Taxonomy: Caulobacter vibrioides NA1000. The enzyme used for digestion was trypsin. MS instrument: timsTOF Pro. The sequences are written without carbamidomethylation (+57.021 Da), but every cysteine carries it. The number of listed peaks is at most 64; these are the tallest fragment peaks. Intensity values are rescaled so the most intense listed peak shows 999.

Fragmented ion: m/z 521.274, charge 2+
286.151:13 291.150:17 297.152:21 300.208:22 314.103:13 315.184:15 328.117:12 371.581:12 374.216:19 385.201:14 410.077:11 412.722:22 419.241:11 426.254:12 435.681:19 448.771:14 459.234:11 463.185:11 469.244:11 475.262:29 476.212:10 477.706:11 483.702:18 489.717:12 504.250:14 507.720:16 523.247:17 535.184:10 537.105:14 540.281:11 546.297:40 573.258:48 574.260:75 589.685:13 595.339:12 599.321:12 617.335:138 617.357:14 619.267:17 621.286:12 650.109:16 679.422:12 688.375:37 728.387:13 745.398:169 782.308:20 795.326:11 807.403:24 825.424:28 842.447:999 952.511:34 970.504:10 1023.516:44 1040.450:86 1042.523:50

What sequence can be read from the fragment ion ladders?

The neutral mass is 1040.533 Da for the 2+ precursor at m/z 521.274.

y series, reading in from the C-terminus, initial value water plus a proton (19.018):
y? 374.216: +355.198 = residues not identified by this step
y? 475.262: +101.046 = T
y? 546.297: +71.035 = A
y? 617.335: +71.038 = A
y? 688.375: +71.040 = A
y? 745.398: +57.023 = G
y? 842.447: +97.049 = P
y? 970.504: +128.057 = Q
From the last y ion up to MH+: 71.04 = A

Partial sequence: AQPGAAAT[355.198].

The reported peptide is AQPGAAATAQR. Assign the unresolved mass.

355.198 = AQR (calculated 355.197)
Calculated mass 1040.536 Da; observed 1040.533 Da.

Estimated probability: 99%
Ions assigned: 374.216 (y3 +AQR), 475.262 (y4 +T), 546.297 (y5 +A), 617.335 (y6 +A), 688.375 (y7 +A), 745.398 (y8 +G), 842.447 (y9 +P), 970.504 (y10 +Q), 297.152 (b3 +AQP), 286.151 (y2-NH3), 599.321 (y6-H2O), 825.424 (y9-NH3), 412.722 (y9-H2O^2+), 469.244 (int PGAAAT)